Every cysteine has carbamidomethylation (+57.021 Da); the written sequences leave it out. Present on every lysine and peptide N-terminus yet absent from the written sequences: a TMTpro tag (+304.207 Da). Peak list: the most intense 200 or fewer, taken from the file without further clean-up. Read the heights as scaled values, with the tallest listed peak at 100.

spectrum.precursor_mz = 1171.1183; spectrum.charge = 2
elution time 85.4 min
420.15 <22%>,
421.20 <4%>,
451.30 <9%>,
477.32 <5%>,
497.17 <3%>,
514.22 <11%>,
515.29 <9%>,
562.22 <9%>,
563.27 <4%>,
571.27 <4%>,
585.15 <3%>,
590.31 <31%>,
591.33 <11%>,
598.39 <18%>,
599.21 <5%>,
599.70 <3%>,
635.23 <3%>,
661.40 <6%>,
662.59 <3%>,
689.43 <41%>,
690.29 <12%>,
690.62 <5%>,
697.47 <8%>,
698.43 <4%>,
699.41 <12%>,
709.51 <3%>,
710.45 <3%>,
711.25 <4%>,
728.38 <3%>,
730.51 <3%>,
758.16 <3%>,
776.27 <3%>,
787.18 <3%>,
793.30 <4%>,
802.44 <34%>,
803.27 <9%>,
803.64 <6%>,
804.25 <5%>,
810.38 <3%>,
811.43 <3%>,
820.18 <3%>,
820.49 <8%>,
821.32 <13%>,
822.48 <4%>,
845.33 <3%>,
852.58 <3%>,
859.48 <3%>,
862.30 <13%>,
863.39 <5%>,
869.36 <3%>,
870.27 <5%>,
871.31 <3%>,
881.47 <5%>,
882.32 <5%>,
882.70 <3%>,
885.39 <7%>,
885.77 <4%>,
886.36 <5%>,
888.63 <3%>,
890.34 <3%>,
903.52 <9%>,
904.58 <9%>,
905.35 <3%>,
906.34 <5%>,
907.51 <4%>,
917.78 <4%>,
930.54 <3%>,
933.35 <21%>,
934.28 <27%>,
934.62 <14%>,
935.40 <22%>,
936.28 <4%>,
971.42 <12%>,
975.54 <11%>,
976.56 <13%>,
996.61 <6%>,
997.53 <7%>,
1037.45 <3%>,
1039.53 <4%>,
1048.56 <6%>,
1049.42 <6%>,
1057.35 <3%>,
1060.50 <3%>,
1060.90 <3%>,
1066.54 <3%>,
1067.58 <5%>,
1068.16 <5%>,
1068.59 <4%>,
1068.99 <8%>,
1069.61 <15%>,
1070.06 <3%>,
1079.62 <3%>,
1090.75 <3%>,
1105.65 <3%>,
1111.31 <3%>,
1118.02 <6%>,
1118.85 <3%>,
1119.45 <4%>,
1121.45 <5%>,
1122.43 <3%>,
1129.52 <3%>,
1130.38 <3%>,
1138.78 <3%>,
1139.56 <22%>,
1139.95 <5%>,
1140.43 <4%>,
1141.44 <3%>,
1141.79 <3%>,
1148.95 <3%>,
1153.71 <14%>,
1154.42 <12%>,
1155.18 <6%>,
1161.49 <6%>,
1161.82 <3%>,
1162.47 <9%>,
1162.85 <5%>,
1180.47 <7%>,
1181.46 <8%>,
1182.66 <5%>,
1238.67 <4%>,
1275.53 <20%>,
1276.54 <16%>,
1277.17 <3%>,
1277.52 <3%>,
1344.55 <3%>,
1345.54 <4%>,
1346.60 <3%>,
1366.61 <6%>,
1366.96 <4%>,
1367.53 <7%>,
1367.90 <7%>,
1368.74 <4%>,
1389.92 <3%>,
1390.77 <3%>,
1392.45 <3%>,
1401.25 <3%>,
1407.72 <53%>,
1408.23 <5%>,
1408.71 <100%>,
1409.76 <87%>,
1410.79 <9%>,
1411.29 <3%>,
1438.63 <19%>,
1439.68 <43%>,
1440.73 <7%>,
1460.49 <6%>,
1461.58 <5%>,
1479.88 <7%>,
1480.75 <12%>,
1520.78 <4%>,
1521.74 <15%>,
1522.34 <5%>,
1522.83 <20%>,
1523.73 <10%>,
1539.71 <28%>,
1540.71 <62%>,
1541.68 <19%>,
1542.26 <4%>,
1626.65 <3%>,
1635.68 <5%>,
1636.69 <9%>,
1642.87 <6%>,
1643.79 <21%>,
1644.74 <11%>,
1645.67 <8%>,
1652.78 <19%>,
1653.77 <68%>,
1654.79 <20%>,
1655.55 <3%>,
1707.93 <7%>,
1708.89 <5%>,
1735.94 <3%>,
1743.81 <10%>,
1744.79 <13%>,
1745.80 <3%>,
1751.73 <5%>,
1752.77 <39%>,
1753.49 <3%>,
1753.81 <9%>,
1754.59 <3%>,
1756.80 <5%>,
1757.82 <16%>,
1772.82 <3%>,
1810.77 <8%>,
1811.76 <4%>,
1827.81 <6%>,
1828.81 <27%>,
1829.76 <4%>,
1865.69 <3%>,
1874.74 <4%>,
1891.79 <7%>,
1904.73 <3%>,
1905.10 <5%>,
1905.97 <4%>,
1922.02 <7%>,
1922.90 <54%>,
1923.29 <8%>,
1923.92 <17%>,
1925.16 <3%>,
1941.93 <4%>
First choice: DGLVLTYNGELYNAPELR
Confidence in the match: very high
Molecular formula: C99[13C]7H166N24[15N]2O33 | Precursor mass error: -2.8 ppm | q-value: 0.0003 | Protein: asparagine synthase (glutamine-hydrolyzing) (KY5_0162c, A0A291Q0G2) | Species: Streptomyces formicae | Observed mass: 2340.222 Da | Order taken from the database: G2-L3, G9-E10, P15-R18
Fragment assignments: 689.43 = b4, 802.44 = b5, 590.31 = b3, 1539.71 = y13, 420.15 = b1, 1275.53 = y11, 1652.78 = y14, 1438.63 = y12, 1276.54 = y11 iso1, 1521.74 = y13-H2O, 862.30 = y7, 690.29 = b4 iso1, 699.41 = y6, 514.22 = y4, 975.54 = y8, 591.33 = b3 iso1, 562.22 = a3, 803.27 = b5 iso1, 903.52 = b6, 885.39 = b6-H2O, 1922.02 = y17, 1366.61 = b10, 1642.87 = b12, 1048.56 = b7-H2O, 1827.81 = b14, 661.40 = a4, 1161.49 = y10, 863.39 = y7 iso1, 1756.80 = b13, 421.20 = b1 iso1, 1066.54 = b7, 845.33 = y7-NH3

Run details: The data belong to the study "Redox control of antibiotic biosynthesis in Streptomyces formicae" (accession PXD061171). Origin (species): Streptomyces formicae. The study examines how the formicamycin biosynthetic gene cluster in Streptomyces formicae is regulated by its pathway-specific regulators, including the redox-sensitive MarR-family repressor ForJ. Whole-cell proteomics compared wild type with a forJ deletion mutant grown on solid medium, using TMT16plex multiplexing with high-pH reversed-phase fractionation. The digesting enzyme was trypsin. Mass spectrometer Orbitrap Eclipse, fragmentation CID. Fragments were measured at unit resolution, so match them within 0.5 m/z.